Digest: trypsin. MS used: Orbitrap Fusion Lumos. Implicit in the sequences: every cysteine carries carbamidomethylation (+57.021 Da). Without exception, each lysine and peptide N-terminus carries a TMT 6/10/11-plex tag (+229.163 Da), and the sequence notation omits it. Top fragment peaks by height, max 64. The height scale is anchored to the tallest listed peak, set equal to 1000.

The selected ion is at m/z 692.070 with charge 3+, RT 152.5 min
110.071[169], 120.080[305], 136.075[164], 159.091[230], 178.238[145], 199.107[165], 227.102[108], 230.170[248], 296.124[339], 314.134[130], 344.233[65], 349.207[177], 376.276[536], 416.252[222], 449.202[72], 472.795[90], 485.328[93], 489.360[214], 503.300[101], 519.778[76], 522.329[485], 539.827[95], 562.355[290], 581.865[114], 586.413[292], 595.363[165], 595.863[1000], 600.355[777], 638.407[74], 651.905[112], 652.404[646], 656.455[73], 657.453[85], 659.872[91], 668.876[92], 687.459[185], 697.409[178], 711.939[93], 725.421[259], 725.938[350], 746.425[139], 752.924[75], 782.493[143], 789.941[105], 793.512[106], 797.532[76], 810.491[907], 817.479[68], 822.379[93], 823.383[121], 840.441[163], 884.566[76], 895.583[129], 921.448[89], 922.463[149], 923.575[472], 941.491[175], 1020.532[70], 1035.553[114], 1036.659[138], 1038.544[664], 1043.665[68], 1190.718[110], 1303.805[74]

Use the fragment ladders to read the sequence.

With m/z 692.070 and charge 3+, the precursor has a neutral mass of 2073.188 Da.

We read the y series from the C-terminus, starting from water plus a proton (19.018):
y1 376.276: +357.258 = K(+229.16)
y2 562.355: +186.079 = W
y3 725.421: +163.066 = Y
y4 840.441: +115.020 = D
y5 941.491: +101.050 = T
y6 1038.544: +97.053 = P
The last y ion falls 1035.65 short of MH+, which corresponds to residues left unassigned

Beginning at a proton (1.007), read the b ions from the N-terminus:
b 485.328: +484.321 = possibly R + V, after taking off the terminal +229.16
b 600.355: +115.027 = D
b 697.409: +97.054 = P
b 810.491: +113.082 = L/I
b 923.575: +113.084 = L/I
b 1036.659: +113.084 = L/I

From these steps alone: <484.321>DPLLLPTDYWK. L stands for leucine or isoleucine, which have the same mass.

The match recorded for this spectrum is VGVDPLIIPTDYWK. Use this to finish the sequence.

484.321 Da is [TMT6plex]-VGV, whose residues add up to 484.321.
Whole peptide: calculated 2073.192 Da, measured 2073.188.

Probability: 99%
Interpreted peaks: b6 810.491; b4 600.355; y6 1038.544; y1 376.276; b7 923.575; int(PTD-H2O) 296.124; y2 562.355; y3 725.421; cleaved tag 230.170; imm(W) 159.091; b5 697.409; y5 941.491; imm(Y) 136.075; y4 840.441; a6 782.493; b8 1036.659; int(PTD) 314.134; a7 895.583; b3 485.328; y6^2+ 519.778; y6-H2O 1020.532